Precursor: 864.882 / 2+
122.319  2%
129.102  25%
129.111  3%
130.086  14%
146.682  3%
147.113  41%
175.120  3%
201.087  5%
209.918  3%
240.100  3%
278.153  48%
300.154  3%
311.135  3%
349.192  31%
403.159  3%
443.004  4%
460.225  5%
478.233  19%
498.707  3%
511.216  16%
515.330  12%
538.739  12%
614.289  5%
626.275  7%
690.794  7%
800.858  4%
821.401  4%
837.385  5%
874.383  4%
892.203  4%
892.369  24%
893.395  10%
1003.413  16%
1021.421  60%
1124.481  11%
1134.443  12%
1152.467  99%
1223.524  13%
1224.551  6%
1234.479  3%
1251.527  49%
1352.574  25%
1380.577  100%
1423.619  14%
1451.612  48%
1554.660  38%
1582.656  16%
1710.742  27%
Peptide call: EQAERYDEMVEAMK
Confidence in the match: 98%
Modified residues: none
Bonds covered: 8 of 13
Order not shown by the fragments: E1-R5, Y6-D7
Peak annotations: y1 at 147.113, y2 at 278.153, y3 at 349.192, y4 at 478.233, y7 at 837.385, b5 at 614.289, b7 at 892.369, b8 at 1021.421, b8^2 at 511.216, b9 at 1152.467, b10 at 1251.527, b10^2 at 626.275, b11 at 1380.577, b11^2 at 690.794, b12 at 1451.612, b13 at 1582.656, y1-H2O at 129.102, y1-NH3 at 130.086, y4-H2O at 460.225, b2-H2O at 240.100, b3-H2O at 311.135, b8-H2O at 1003.413, b9-H2O at 1134.443, a11 at 1352.574, a12 at 1423.619, a13 at 1554.660, internal AE at 201.087, internal VEA at 300.154

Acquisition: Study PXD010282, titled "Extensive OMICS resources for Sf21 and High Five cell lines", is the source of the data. Species in the dataset: Spodoptera frugiperda and Trichoplusia ni. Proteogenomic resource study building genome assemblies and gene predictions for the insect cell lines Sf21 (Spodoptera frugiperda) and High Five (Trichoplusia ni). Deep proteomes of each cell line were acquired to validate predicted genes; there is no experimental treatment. Conditions of this sample: strain: High Five; material: cells; extract: tryptic peptides, high pH reversed-phase prefractionated; method: MaxQuant Andromeda peak list, HCD FTMS. Digestion protease: trypsin. These are deconvoluted peaks, so an ion of higher charge, the precursor included, can appear at its 1+ m/z.